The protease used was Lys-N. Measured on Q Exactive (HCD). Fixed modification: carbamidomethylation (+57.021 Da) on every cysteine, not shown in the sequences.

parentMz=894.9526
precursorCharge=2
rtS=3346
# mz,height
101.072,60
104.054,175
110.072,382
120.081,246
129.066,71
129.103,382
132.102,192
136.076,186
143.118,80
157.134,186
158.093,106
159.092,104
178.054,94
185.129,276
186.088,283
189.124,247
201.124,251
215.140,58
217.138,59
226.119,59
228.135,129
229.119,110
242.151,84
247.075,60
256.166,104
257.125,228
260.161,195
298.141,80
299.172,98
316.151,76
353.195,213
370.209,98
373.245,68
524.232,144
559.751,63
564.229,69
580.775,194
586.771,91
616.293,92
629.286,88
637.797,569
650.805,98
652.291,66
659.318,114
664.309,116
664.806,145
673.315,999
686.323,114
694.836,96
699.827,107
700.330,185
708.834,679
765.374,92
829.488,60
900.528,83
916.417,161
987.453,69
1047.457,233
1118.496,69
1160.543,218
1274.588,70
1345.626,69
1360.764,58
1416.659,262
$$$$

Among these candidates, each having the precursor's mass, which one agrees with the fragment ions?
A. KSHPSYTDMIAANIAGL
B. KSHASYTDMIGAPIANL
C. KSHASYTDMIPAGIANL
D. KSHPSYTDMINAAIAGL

Candidate D, KSHPSYTDMINAAIAGL. b and y ion matches: 15 for A, 2 for B, 3 for C and 17 for D.

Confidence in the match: 99%
Ions assigned: y1 at 132.102 | y2 at 189.124 | y3 at 260.161 | y4 at 373.245 | b3 at 353.195 | b8 at 916.417 | b9 at 1047.457 | b9^2 at 524.232 | b10 at 1160.543 | b10^2 at 580.775 | b11 at 1274.588 | b11^2 at 637.797 | b12 at 1345.626 | b12^2 at 673.315 | b13 at 1416.659 | b13^2 at 708.834 | b14^2 at 765.374 | y3-18 at 242.151 | b11-17^2 at 629.286 | b12-18^2 at 664.309 | b12-17^2 at 664.806 | b13-18^2 at 699.827 | AG-28 internal at 101.072 | AG internal at 129.066 | AI-28 internal at 157.134 | NA-28 internal at 158.093 | AI internal at 185.129 | NA internal at 186.088 | IN internal at 228.135 | DM internal at 247.075 | AAI internal at 256.166 | NAA internal at 257.125 | INA internal at 299.172 | INAA internal at 370.209 | PSYTD internal at 564.229 | imm. M at 104.054 | imm. H at 110.072 | imm. Y at 136.076